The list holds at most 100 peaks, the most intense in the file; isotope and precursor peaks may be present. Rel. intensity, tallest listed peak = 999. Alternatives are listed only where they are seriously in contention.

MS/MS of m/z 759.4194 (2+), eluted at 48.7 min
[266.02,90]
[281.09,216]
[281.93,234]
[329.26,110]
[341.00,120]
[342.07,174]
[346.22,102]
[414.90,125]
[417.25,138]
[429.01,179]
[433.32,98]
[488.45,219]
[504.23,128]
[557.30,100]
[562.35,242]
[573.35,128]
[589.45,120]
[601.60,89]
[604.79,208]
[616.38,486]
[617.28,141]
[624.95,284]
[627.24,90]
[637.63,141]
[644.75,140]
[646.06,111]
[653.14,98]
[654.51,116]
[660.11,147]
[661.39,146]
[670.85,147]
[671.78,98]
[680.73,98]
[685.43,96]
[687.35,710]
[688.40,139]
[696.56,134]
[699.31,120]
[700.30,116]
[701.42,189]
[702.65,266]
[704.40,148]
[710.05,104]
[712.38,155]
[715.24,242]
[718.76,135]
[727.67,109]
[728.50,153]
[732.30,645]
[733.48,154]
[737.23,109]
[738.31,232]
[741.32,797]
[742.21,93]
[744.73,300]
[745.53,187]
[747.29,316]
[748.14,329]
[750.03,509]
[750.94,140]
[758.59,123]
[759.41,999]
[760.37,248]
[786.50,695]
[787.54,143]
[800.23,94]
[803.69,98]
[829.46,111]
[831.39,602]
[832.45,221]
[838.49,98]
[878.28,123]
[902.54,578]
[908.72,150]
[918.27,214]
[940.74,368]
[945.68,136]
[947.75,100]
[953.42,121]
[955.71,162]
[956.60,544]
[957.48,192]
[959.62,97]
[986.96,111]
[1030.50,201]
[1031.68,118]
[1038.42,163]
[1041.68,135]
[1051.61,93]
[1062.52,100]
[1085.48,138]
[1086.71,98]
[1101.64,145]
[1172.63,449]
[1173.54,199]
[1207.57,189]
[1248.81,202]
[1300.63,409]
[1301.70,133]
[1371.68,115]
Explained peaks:
| m/z | ion |
|---|---|
| 346.22 | y3+ +QAK |
| 417.25 | y4+ +A |
| 488.45 | y5+ +A |
| 616.38 | y6+ +Q |
| 687.35 | y7+ +A |
| 786.50 | y8+ +V |
| 956.60 | y10+ +GI |
| 1085.48 | y11+ +E |
| 1248.81 | y12+ +Y |
| 624.95 | y12++ |
| 433.32 | b4+ |
| 562.35 | b5+ +E |
| 732.30 | b7+ +GI |
| 831.39 | b8+ +V |
| 902.54 | b9+ +A |
| 1030.50 | b10+ +Q |
| 1101.64 | b11+ +A |
| 1172.63 | b12+ +A |
| 1300.63 | b13+ +Q |
| 1371.68 | b14+ +A |
| 329.26 | y3-NH3+ |
| 617.28 | y6+ M+1 |
| 688.40 | y7+ M+1 |
| 733.48 | b7+ M+1 |
| 787.54 | y8+ M+1 |
| 832.45 | b8+ M+1 |
| 957.48 | y10+ M+1 |
| 1031.68 | b10+ M+1 |
| 1173.54 | b12+ M+1 |
| 1301.70 | b13+ M+1 |
Match: GIVYEGIVAQAAQAK - 0.99
Precursor mass error: -0.5 ppm | Intensity explained: 41% | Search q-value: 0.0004 | Order not shown by the fragments: G1-V3, G6-I7

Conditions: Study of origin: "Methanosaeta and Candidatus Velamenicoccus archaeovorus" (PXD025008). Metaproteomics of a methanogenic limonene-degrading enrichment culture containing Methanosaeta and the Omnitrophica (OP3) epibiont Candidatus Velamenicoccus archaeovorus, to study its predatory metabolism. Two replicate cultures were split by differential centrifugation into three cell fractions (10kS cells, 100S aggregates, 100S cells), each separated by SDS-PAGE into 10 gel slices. Experimental condition: run type: fraction series; organism: Methanosaeta and Candidatus Velamenicoccus archaeovorus (enrichment culture); material: cells; medium: methanogenic medium with limonene as carbon source; fraction: gel slice 01. The peptides come from proteins digested with trypsin. The measurements used LTQ Orbitrap Velos as the mass spectrometer and CID for fragmentation. Fragment masses are of low resolution, good to about 0.5 m/z.